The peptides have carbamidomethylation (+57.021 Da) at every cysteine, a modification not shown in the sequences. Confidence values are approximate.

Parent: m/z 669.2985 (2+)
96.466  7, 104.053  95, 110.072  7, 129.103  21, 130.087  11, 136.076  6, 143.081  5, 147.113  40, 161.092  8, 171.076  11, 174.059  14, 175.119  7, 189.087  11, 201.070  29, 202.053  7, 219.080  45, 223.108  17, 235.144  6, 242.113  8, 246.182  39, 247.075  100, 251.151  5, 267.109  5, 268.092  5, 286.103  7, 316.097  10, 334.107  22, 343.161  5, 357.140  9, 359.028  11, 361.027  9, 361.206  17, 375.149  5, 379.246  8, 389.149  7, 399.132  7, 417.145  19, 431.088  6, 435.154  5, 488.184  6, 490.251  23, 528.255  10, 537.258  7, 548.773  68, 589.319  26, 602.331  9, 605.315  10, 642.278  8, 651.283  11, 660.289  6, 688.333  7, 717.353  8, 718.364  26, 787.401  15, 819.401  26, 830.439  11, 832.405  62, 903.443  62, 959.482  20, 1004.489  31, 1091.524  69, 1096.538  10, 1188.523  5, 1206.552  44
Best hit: MDSTANEVEDVK (99%)
Molecular formula: C53H88N14O24S | Theoretical neutral mass: 1336.5817 Da | Precursor error: +0.6 ppm | Protein's organism: Pristionchus pacificus | Order taken from the database: none
Fragment annotation: 147.11 [y1] | 246.18 [y2] | 361.21 [y3] | 490.25 [y4] | 589.32 [y5] | 718.36 [y6] | 832.41 [y7] | 903.44 [y8] | 1004.49 [y9] | 1091.52 [y10] | 1206.55 [y11] | 247.08 [b2] | 334.11 [b3] | 435.15 [b4] | 129.10 [y1-H2O] | 130.09 [y1-NH3] | 537.26 [y10-H2O++] | 316.10 [b3-H2O] | 417.15 [b4-H2O] | 488.18 [b5-H2O] | 219.08 [a2] | 660.29 [p-H2O++] | 161.09 [int. ST-CO] | 171.08 [int. ST-H2O] | 189.09 [int. ST] | 343.16 [int. NEV] | 375.15 [int. DSTA] | 104.05 [imm M]
Apparently also in the isolation window: KLHELDLENAR/2 at m/z 669.36, with 175.12 [y1] | 379.25 [b3] | 717.35 [y6] | 830.44 [y7] | 959.48 [y8] | 1096.54 [y9]

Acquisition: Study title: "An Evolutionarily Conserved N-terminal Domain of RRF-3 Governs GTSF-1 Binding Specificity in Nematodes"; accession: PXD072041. The study's record names Caenorhabditis briggsae and Pristionchus pacificus. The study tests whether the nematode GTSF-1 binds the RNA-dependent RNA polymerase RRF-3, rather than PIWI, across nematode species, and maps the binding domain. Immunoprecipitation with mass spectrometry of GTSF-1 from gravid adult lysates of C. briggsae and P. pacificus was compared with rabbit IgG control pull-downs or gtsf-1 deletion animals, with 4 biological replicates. The sample: material: whole animals (gravid adults); genotype: wild type; treatment: IgG control (rabbit IgG); time: adult; extract: immunoprecipitation. Protein cleavage by trypsin. Instrument: Q Exactive Plus; fragmentation: HCD.